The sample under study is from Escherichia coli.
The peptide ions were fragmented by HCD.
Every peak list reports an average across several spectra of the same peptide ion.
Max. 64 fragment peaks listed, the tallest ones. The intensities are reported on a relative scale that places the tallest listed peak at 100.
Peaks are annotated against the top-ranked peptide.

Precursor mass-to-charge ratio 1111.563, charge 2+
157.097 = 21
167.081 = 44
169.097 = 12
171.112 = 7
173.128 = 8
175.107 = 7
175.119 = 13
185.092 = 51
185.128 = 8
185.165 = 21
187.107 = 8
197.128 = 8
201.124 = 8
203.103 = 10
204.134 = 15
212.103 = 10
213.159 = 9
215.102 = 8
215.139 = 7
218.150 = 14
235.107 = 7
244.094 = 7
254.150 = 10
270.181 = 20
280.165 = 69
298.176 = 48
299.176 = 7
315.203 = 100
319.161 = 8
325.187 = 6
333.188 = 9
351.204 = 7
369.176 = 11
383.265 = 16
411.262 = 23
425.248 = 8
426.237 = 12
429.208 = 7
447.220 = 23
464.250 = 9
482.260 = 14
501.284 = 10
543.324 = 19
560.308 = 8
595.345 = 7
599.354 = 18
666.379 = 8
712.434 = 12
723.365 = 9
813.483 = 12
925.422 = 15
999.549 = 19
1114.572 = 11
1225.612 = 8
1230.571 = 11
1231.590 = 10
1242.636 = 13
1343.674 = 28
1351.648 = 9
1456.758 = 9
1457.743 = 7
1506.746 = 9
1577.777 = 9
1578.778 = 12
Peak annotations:
218.150 → y2
315.203 → y3
599.354 → y6
712.434 → y7
813.483 → y8
999.549 → y10
1114.572 → y11
1242.636 → y12
1343.674 → y13
1506.746 → y14
1577.777 → y15
203.103 → b2
201.124 → y2-NH3
298.176 → y3-NH3
425.248 → y4-H2O
426.237 → y4-NH3
1225.612 → y12-NH3
185.092 → b2-H2O
369.176 → b4-H2O
482.260 → b5-H2O
175.107 → a2
157.097 → VG internal
169.097 → PA internal
185.165 → LV-CO internal
197.128 → TL-H2O internal
213.159 → LV internal
215.139 → TL internal
235.107 → AY internal
244.094 → QD internal
270.181 → LVG internal
299.176 → y3-NH3 isotope
1578.778 → y15 isotope
Call: TTPSII[Dioxidation]AYTQDGETLVGQPAK [highly likely, 95%]
Mods: dioxidation on I6
Molecular formula: C96H156N24O36
Matched intensity: 56%
Bond coverage: 12 of 20
Protein: Chaperone protein DnaK (dnaK, P0A6Y8)
Order taken from the database: P3-I6, G12-E13, V16-Q18, A20-K21